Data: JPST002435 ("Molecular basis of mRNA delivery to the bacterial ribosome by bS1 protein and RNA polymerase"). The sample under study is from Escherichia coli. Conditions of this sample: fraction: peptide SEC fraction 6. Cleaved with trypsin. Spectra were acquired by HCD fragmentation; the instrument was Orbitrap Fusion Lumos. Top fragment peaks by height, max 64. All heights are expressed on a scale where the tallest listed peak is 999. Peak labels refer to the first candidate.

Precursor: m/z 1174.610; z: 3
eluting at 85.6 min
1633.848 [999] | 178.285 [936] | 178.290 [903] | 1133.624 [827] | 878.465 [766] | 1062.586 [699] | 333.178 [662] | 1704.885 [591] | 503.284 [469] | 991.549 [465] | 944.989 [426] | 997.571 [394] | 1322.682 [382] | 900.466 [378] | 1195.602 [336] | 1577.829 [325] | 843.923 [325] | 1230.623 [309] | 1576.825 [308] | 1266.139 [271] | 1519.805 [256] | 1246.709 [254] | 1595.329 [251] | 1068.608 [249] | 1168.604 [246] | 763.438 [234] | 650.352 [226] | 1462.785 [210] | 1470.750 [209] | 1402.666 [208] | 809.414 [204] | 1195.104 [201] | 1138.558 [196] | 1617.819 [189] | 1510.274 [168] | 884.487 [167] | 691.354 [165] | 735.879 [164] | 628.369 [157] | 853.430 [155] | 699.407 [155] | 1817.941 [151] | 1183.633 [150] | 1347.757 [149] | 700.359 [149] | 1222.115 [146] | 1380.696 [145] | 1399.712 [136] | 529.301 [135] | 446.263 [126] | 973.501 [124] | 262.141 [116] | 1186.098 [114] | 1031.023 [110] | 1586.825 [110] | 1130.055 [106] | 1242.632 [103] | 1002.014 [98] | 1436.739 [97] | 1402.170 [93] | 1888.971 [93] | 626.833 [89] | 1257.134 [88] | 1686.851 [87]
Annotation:
262.141	y2
333.178	y3
446.263	y4
503.284	y5
529.301	b5
626.833	b13-H2O²⁺
628.369	b6
650.352	y6
691.354	b14-H2O²⁺
699.407	b7
700.359	b14²⁺
735.879	b15²⁺
763.438	y7
809.414	b16²⁺
843.923	b17-H2O²⁺
878.465	y8
884.487	b9
900.466	b18-H2O²⁺
944.989	b19²⁺
973.501	b20²⁺
991.549	y9
997.571	b10
1002.014	b21²⁺
1062.586	y10
1068.608	b11
1130.055	b24-NH3²⁺
1133.624	y11
1138.558	b24²⁺
1168.604	parent-H2O³⁺
1183.633	b12
1186.098	b25-H2O²⁺
1195.104	b25²⁺
1195.602	b25²⁺+i
1222.115	b26-NH3²⁺
1230.623	b26²⁺
1246.709	y12
1257.134	b27-H2O²⁺
1266.139	b27²⁺
1322.682	b28²⁺
1347.757	y13
1399.712	b14
1436.739	b30²⁺
1462.785	y14
1470.750	b15
1510.274	b31²⁺
1519.805	y15
1576.825	y16
1577.829	y16+i
1586.825	b33-NH3²⁺
1595.329	b33²⁺
1617.819	b16
1633.848	y17
1686.851	b17-H2O
1704.885	y18
1817.941	b18
1888.971	b19
Matches:
1. KGTEIVANAIADSEAFSIAGGGDTLAAIDLFGIADK, 99%
Mods: none
Theoretical neutral mass: 3520.7937 Da
Intensity explained: 85%
Protein match: Phosphoglycerate kinase (pgk, Q8XD03)
Residues: 320-355
Measured neutral mass: 3520.808 Da
Order taken from the database: K1-I5, N8-A9, S13-E14, S17-I18, D35-K36